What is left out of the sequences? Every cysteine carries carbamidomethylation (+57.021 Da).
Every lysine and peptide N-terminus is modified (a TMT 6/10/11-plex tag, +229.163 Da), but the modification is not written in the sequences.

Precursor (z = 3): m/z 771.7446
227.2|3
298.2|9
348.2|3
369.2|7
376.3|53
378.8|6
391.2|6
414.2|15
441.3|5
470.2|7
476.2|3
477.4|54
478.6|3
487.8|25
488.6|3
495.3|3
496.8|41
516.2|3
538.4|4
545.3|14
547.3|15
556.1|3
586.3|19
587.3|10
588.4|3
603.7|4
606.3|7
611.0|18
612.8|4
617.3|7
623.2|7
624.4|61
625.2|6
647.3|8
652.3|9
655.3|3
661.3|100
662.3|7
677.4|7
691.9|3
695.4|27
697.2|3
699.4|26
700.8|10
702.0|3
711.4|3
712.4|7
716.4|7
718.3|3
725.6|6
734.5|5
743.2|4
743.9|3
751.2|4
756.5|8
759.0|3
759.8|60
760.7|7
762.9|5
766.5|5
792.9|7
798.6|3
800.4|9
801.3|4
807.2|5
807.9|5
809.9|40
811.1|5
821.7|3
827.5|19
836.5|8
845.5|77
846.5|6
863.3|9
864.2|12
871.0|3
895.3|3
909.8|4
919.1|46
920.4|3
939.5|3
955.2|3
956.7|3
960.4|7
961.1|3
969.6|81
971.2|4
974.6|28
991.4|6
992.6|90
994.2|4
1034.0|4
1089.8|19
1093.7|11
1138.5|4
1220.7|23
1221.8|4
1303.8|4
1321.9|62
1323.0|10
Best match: DAGLIGAFDMTPEAAFTK (almost certain)
Chemical formula: C99[13C]8H167N21[15N]2O31S
Error: -0.4 ppm
Matched intensity: 64%
Cleavages seen: 13 of 17
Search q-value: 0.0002
Taxon: Paratrimastix pyriformis
Neutral mass: 2312.212 Da
Annotation: {"b(11)^2": 661.3, "y(7)": 992.6, "b(17)^2": 969.6, "b(15)^2": 845.5, "y(3)": 624.4, "y(2)": 477.4, "y(1)": 376.3, "b(16)^2": 919.1, "y(7)^2": 496.8, "b(14)^2": 809.9, "b(8)": 974.6, "y(4)": 695.4, "b(5)": 699.4, "b(10)": 1220.7, "b(7)": 827.5, "b(4)": 586.3, "b(10)^2": 611.0, "y(8)^2": 547.3, "b(9)^2": 545.3, "y(8)": 1093.7, "b(12)-H2O^2": 700.8, "b(11)-H2O^2": 652.3, "b(15)-H2O^2": 836.5, "b(6)": 756.5, "y(4)-H2O": 677.4, "y(3) 13C": 625.2, "y(5)": 766.5, "b(10) 13C": 1221.8, "y(9)^2": 612.8}

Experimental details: Sample origin: Paratrimastix pyriformis. Sample details: material: cells; tmt channels: differential centrifugation subcellular fractions (LOPIT). Enzymatic digestion was performed using trypsin. Measured on Orbitrap Fusion (CID). Fragment masses are of low resolution, good to about 0.5 m/z.